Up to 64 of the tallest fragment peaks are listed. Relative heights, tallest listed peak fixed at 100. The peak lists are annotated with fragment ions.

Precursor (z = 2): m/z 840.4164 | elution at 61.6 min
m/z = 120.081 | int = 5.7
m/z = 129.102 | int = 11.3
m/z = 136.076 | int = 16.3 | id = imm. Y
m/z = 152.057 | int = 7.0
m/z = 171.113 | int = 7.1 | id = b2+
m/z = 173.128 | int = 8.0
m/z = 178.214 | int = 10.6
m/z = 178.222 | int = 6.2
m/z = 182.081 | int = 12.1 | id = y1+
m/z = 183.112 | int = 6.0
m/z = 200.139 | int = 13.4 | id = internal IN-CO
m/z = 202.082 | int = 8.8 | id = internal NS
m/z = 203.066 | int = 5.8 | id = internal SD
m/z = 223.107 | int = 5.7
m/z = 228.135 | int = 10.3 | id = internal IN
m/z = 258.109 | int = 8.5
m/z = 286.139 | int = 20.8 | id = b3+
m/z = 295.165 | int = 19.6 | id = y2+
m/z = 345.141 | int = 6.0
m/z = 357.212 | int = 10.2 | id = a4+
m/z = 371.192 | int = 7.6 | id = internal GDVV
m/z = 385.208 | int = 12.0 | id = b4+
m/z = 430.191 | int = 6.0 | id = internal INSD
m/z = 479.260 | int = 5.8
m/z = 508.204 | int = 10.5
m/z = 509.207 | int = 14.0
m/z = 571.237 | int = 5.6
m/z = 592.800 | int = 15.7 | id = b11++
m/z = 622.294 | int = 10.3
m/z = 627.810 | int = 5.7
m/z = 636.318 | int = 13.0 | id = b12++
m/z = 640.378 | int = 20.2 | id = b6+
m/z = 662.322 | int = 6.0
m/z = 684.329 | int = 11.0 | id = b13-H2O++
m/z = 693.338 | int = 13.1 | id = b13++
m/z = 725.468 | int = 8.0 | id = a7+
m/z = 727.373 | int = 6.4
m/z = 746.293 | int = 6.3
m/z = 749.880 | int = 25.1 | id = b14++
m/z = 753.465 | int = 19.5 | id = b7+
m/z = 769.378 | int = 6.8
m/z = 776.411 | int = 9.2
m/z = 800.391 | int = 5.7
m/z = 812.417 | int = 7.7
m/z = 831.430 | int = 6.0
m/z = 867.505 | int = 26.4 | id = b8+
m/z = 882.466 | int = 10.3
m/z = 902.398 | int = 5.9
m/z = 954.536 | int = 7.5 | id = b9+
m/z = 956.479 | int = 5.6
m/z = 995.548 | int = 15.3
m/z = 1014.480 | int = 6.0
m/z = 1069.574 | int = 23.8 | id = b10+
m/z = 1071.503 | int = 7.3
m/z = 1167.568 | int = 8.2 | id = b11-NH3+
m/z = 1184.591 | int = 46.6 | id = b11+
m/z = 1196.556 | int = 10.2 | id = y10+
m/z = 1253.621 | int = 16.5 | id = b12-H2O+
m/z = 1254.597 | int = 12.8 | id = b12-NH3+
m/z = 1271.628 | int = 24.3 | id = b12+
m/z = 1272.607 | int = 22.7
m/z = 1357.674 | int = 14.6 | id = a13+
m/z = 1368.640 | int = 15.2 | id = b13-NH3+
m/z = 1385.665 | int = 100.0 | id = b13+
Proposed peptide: IGDVVRINSDDSNLY - firm
PTMs: none; Monoisotopic mass: 1678.8162 Da; Mass error: +1.2 ppm; Bonds covered: 13 of 14; Order not fixed by the main ion series: I1-G2

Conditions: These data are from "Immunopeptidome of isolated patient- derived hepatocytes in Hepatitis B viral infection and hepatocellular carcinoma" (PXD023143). Organism(s): Homo sapiens. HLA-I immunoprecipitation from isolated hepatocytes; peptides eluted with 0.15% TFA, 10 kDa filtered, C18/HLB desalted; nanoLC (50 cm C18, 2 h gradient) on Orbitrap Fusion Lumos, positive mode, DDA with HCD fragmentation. Prep note: protease digestion skipped. Fragmentation by HCD; spectra measured on Orbitrap Fusion Lumos.